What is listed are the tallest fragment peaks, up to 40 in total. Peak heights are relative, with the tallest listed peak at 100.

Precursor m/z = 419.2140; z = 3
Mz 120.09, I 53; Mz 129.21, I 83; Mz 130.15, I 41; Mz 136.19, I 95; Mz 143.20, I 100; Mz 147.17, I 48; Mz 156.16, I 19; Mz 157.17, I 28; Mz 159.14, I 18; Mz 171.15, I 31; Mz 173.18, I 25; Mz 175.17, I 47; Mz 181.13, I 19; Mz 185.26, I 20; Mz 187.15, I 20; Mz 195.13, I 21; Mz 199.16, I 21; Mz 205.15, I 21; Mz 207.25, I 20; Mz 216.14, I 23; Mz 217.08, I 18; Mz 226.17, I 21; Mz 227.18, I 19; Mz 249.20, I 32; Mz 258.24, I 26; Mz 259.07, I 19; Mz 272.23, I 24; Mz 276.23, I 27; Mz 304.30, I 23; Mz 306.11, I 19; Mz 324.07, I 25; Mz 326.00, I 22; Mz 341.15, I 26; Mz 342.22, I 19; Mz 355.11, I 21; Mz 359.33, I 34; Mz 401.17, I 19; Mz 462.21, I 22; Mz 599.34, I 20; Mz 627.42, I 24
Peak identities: 129.21 is y1-H2O+, 143.20 is a2+, 147.17 is y1+, 171.15 is b2+, 272.23 is b3+, 276.23 is y2+, 462.21 is y4+, 599.34 is y5+
Peptide call: AVTNTGLHGEEK
Reliability: almost certain, 99%
Next best: none close
Mods: none; Chemical formula: C52H86N16O20; Calculated mass: 1254.6204 Da; Backbone bonds with an ion: 6 of 11; Organism: Apis mellifera

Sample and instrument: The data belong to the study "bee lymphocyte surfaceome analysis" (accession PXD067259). Derived from Apis mellifera. Conditions of this sample: material: hemocytes; extract: cell-surface tryptic shaving peptides. The sample was digested using trypsin. Mass spectrometer: Orbitrap Exploris 240. Fragmentation method: HCD. Fragment m/z values are accurate only to about 0.5.